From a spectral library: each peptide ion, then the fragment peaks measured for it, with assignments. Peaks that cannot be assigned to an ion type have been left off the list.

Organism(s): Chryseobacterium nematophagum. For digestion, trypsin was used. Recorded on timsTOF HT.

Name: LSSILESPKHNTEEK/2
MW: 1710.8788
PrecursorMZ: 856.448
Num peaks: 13
383.226 11 b(4)-18
712.872 10 y(12)^2+
757.345 14 y(6)
982.497 22 y(8)
1069.529 17 y(9)
1198.572 21 y(10)
1311.654 15 y(11)
1436.751 12 b(13)
1511.776 20 y(13)
1565.784 34 b(14)
1581.788 11 y(14)-17
1598.802 14 y(14)
1711.890 999 p
Posterior probability: 0.99

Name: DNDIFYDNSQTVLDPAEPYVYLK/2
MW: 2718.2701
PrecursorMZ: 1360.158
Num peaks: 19
423.264 21 y(3)
458.188 60 b(4)
522.334 11 y(4)
605.266 48 b(5)
751.292 11 b(6)-17
768.326 37 b(6)
782.444 295 y(6)
911.491 16 y(7)
965.506 36 y(8)-17
997.382 19 b(8)
1049.505 14 y(18)-17^2+
1058.020 16 y(18)^2+
1079.567 70 y(9)
1194.604 65 y(10)
1307.693 81 y(11)
1406.776 12 y(12)
1507.792 14 y(13)
1525.667 28 b(13)
2719.289 999 p
Posterior probability: 0.99

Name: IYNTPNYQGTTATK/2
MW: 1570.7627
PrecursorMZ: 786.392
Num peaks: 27
249.162 58 a(2)
277.153 77 b(2)
319.198 38 y(3)
375.166 43 int PNY
391.194 97 b(3)
464.245 69 a(4)
492.242 158 b(4)
540.765 134 y(10)^2+
578.319 210 y(6)
582.788 32 y(11)-17^2+
591.298 83 y(11)^2+
639.793 44 y(12)-17^2+
661.294 52 int PNYQGT
706.370 114 y(7)
721.340 130 y(13)-17^2+
777.890 174 p-17^2+
848.393 38 b(7)-18
866.394 31 b(7)
983.475 61 y(9)
994.481 31 b(8)
1063.526 43 y(10)-17
1080.538 999 y(10)
1164.539 34 y(11)-17
1181.571 51 y(11)
1277.607 426 y(12)-18
1295.624 167 y(12)
1458.679 182 y(13)
Posterior probability: 0.99

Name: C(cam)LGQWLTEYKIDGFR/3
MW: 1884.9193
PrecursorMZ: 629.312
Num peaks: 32
246.128 125 a(2)
274.122 40 b(2)
331.144 26 b(3)
372.167 66 int GQW
379.210 155 y(3)
459.203 25 b(4)
485.252 43 int LGQW
494.235 92 y(4)
522.257 14 int TEYK
607.322 209 y(5)
617.286 16 a(5)
621.332 162 y(10)^2+
645.282 29 b(5)
705.367 13 y(11)-18^2+
705.867 17 y(11)-18^2+ isotope
730.368 19 a(6)
735.417 139 y(6)
758.365 42 b(6)
769.389 18 y(12)-18^2+
898.480 207 y(7)
970.442 16 b(8)-18
1027.516 101 y(8)
1128.571 385 y(9)
1133.509 15 b(9)-18
1241.648 31 y(10)
1427.736 501 y(11)
1555.802 101 y(12)
1594.801 99 y(13)-18
1595.787 170 y(13)-17
1612.814 999 y(13)
1725.898 230 y(14)
1885.929 324 p
Posterior probability: 0.99